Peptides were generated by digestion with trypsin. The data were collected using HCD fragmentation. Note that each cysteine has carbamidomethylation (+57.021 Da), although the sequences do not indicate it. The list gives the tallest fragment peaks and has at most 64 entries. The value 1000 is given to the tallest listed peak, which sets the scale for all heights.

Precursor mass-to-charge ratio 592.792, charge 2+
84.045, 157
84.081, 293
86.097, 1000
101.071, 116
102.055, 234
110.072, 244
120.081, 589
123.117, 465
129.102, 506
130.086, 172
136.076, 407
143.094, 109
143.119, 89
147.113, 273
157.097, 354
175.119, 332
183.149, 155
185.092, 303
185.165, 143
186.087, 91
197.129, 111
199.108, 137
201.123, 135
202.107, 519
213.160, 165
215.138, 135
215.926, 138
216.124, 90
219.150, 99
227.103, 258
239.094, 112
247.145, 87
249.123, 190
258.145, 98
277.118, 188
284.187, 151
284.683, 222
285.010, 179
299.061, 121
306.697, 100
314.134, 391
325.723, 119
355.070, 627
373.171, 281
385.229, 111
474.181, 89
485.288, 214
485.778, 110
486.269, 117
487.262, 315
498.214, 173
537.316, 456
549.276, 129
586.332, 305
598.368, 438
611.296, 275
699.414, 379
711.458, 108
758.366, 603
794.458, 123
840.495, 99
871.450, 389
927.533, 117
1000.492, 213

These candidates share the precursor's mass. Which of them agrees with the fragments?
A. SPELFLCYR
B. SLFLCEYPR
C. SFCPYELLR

Answer A: SPELFLCYR. Matched b and y ion counts: 9 for A, 3 for B and 2 for C.

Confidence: confident
What each peak is: Imm-E-H2O at 84.05, Imm-L/I at 86.10, Imm-E at 102.06, Imm-F at 120.08, Imm-Y at 136.08, a2 at 157.10, y1 at 175.12, b2 at 185.09, b3 at 314.13, y3 at 498.21, y8²⁺ at 549.28, y4 at 611.30, y5 at 758.37, y6 at 871.45, y7 at 1000.49